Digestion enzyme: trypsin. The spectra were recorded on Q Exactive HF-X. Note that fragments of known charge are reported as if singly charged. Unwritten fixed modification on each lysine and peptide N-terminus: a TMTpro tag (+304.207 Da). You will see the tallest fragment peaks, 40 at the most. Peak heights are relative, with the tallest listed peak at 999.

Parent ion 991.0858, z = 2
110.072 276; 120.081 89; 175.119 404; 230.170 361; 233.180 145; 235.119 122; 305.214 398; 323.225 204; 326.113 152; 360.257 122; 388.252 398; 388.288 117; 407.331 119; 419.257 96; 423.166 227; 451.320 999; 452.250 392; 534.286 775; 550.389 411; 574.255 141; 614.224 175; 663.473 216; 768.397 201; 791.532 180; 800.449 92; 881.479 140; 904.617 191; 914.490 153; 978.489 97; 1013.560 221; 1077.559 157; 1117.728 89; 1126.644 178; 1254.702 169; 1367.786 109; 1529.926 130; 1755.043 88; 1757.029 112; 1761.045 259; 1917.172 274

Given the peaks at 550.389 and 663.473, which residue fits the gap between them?
A gap of 113.084 fits leucine or isoleucine (L/I), residue mass 113.084.

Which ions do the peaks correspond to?
451.320 y1, 550.389 y2, 663.473 y3, 791.532 y4, 904.617 y5, 1117.728 y7, 1529.926 y11, 452.250 b1, 978.489 b6, 1077.559 b7, 800.449 b5-CH4SO, 914.490 b6-CH4SO, 1013.560 b7-CH4SO, 1126.644 b8-CH4SO, 1254.702 b9-CH4SO, 1367.786 b10-CH4SO, 305.214 tag ion

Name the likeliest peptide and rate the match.
M[+15.9949]PESVNVLQIVK (very high, 99%)

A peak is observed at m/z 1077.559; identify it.
For m/z 1077.559, the assignment is b7: the first 7 residues (MPESVNV), charge 1+.